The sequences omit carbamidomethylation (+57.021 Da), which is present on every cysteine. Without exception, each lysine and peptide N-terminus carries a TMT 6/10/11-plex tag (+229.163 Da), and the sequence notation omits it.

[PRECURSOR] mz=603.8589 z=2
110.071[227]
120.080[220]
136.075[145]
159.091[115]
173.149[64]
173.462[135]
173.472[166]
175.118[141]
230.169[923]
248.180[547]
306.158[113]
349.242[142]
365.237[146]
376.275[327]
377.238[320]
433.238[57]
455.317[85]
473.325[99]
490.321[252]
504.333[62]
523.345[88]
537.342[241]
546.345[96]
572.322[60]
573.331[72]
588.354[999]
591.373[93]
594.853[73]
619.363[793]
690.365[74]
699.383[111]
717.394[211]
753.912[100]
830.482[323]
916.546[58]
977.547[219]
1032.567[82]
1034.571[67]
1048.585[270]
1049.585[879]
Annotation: b4 588.354 | cleaved tag 230.169 | y3 619.363 | y1 376.275 | y2 490.321 | b5 717.394 | b5-18 699.383 | p-18(2+) 594.853
Match: TVSAENK, probability 0.75
Observed mass: 1205.703 Da

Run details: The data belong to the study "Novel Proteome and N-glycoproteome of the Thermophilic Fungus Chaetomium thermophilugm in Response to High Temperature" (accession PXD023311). Taxon: Thermochaetoides thermophila. Experimental condition: strain: CGMCC 3.17990; material: mycelium; medium: CCM medium; time: 3 days growth; temperature: 30, 50 and 55 °C mixed in one TMT set; fraction: 17. Protein cleavage by trypsin. The instrument in this experiment was Q Exactive Plus; ions were fragmented by HCD.